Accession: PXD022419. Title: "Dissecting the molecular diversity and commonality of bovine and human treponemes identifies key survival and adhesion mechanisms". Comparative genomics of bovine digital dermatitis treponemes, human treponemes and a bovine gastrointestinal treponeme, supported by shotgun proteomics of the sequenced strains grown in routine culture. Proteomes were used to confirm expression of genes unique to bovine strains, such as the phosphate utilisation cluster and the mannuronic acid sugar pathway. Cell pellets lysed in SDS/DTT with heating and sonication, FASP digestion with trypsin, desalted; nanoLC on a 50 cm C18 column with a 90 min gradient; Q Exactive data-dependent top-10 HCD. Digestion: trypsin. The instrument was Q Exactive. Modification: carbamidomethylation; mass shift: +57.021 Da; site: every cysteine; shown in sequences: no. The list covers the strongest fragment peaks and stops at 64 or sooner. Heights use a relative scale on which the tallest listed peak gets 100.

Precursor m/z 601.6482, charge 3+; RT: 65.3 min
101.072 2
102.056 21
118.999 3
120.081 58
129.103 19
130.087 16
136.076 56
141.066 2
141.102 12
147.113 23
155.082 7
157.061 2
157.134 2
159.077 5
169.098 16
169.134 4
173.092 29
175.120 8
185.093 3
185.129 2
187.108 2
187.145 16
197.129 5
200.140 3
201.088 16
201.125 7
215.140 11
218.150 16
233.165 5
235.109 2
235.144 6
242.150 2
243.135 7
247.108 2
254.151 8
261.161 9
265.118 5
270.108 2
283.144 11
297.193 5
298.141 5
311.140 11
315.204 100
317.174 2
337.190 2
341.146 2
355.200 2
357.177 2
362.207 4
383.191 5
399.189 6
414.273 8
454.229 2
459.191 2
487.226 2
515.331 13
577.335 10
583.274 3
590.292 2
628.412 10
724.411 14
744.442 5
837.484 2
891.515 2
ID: AEGTLEYTTLFYVPAK (0.99)
Modified residues: none
Chemical formula: C85H127N17O26
Calculated monoisotopic mass: 1801.9138 Da
Mass error: +5.0 ppm
Bonds covered: 8 of 15
Protein: Chaperone protein HtpG (htpG, A0AA87NRT2)
Peak assignments:
| m/z | ion |
|---|---|
| 315.204 | y3 |
| 120.081 | imm F |
| 136.076 | imm Y |
| 173.092 | a2 |
| 147.113 | y1 |
| 102.056 | imm E |
| 129.103 | y1-H2O |
| 187.145 | TL-CO internal |
| 218.150 | y2 |
| 130.087 | y1-NH3 |
| 169.098 | PA internal |
| 201.088 | b2 |
| 724.411 | y6 |
| 141.102 | PA-CO internal |
| 283.144 | FY-CO internal |
| 311.140 | FY internal |
| 215.140 | TL internal |
| 577.335 | y5 |
| 261.161 | LF internal |
| 414.273 | y4 |
| 243.135 | LE internal |
| 201.125 | y2-NH3 |
| 297.193 | y3-H2O |
| 159.077 | GT internal |
| 233.165 | LF-CO internal |
| 197.129 | VP internal |
| 265.118 | YT internal |
| 169.134 | VP-CO internal |
| 362.207 | TLF internal |
| 583.274 | b6-H2O |
| 200.140 | y2-H2O |
| 454.229 | b5-H2O |
| 837.484 | y7 |
| 141.066 | GT-H2O internal |
| 341.146 | b4-H2O |
| 247.108 | YT-H2O internal |